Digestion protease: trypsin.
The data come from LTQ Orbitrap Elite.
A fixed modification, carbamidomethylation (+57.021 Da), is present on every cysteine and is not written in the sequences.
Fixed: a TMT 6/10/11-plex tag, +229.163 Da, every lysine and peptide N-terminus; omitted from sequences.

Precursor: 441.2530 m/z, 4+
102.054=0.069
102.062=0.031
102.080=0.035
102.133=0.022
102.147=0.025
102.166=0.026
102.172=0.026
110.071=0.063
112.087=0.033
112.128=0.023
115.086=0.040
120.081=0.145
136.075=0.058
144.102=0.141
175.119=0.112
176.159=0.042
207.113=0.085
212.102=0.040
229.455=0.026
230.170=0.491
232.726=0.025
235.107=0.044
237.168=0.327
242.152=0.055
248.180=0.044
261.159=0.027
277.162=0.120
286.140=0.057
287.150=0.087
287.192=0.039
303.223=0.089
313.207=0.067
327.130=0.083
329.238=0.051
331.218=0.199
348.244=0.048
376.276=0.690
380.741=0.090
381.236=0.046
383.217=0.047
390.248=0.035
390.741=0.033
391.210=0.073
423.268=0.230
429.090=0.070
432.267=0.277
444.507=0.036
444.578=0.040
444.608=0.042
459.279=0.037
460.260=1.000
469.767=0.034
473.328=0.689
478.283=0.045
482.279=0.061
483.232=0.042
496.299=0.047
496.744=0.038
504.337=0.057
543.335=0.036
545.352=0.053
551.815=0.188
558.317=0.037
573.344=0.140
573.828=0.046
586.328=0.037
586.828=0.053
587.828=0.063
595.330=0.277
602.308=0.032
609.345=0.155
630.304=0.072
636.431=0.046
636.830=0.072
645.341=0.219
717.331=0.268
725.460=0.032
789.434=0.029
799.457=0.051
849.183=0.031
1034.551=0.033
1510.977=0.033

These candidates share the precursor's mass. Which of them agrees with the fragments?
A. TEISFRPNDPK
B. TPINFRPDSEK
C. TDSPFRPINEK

The peptide is TEISFRPNDPK (A). How many b and y ions does each candidate match? 13 for A, 2 for B and 2 for C.

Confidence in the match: 0.99
Peak identities:
102.05 → immonium E
112.09 → immonium R-NH3
120.08 → immonium F
207.11 → internal SF-CO
212.10 → internal PN
230.17 → intact tag
235.11 → internal SF
237.17 → y2++
303.22 → a1
327.13 → internal PND
331.22 → b1
376.28 → y1
391.21 → internal SFR
432.27 → a2
460.26 → b2
469.77 → y6-NH3++
473.33 → y2
478.28 → y6++
482.28 → b6++
483.23 → internal RPND
545.35 → a3
551.82 → y7++
573.34 → b3
586.33 → y8-H2O++
586.83 → y8-H2O++ iso1
587.83 → b8++
595.33 → y8++
636.83 → b9-NH3++
645.34 → b9++
789.43 → b5-H2O
799.46 → y5